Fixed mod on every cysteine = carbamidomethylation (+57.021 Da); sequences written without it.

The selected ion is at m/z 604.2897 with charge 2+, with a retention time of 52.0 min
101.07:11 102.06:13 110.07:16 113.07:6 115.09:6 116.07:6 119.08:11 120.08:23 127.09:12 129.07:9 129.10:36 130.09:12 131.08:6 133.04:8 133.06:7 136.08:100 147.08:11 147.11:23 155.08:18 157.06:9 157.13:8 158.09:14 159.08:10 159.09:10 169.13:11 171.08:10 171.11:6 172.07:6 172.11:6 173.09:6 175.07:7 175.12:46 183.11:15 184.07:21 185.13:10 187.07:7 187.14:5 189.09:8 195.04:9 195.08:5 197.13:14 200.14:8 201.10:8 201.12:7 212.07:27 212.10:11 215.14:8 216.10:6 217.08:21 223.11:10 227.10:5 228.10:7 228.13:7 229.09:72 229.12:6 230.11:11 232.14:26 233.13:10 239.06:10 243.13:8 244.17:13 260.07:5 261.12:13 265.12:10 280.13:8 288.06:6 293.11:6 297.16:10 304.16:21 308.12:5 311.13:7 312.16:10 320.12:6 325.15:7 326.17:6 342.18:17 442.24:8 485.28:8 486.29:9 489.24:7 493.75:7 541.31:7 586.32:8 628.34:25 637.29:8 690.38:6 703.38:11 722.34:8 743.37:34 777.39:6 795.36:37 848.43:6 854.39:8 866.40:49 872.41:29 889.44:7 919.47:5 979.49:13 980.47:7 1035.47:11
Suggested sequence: NNIAGTGFEER (0.99)
Error: +1.6 ppm
Explained intensity: 29%
Observed mass: 1206.565 Da
Order not shown by the fragments: G5-T6, G7-E9
Matched peaks:
y1 175.12
y2 304.16
y5 637.29
y7 795.36
y8 866.40
y9 979.49
b2 229.09
b3 342.18
y1-NH3 158.09
b2-NH3 212.07
b3-NH3 325.15
a2 201.10
internal-AGT-H2O 212.10
internal-GTG 216.10
internal-AGT 230.11
imm E 102.06
imm F 120.08

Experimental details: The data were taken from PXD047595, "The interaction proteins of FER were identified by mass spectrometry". The sample is from Arabidopsis thaliana. The protein sample was treated with trypsin for digestion. The instrument was Q Exactive Plus, and the fragmentation method was HCD.